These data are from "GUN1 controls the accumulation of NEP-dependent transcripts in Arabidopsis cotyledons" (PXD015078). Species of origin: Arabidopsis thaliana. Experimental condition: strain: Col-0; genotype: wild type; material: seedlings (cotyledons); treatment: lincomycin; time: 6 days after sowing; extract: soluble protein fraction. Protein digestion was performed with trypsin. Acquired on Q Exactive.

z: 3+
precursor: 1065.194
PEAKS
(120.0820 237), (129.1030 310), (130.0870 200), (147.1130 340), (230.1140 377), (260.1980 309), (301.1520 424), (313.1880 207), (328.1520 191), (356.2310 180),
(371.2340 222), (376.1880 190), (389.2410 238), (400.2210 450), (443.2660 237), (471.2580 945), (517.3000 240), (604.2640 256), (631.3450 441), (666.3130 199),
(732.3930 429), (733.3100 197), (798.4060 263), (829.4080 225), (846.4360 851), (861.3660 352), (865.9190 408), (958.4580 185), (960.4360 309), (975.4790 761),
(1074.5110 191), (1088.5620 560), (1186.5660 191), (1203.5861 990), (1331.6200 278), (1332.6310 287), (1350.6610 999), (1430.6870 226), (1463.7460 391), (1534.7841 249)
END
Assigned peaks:
147.1130,y(1)
260.1980,y(2)
389.2410,y(3)
517.3000,y(4)
631.3450,y(5)
732.3930,y(6)
846.4360,y(7)
975.4790,y(8)
1088.5620,y(9)
1203.5861,y(10)
1350.6610,y(11)
1463.7460,y(12)
1534.7841,y(13)
301.1520,b(3)
400.2210,b(4)
471.2580,b(5)
798.4060,b(8)
1074.5110,b(10)
1331.6200,b(12)
666.3130,b(12)++
1430.6870,b(13)
865.9190,b(16)++
129.1030,y(1)-H2O
130.0870,y(1)-NH3
371.2340,y(3)-H2O
829.4080,y(7)-NH3
958.4580,y(8)-NH3
1186.5660,y(10)-NH3
443.2660,a(5)
230.1140,internal TQ
313.1880,internal QAL
328.1520,internal PTE
356.2310,internal KGVA
376.1880,internal LFD
604.2640,internal PTEFE
733.3100,internal PTEFEE
120.0820,imm F
1332.6310,b(12) isotope
Proposed peptide: DKGVAPTEFEEQVTQALFDLENTNQELK [0.99]
Mods: none | Calculated monoisotopic mass: 3192.5463 Da | Bonds covered: 20 of 27 | Protein's organism: Arabidopsis thaliana | Measured neutral mass: 3192.560 Da | Residues the ladder does not order: D1-G3, P6-E8, F9-E10, E11-Q12, T14-Q15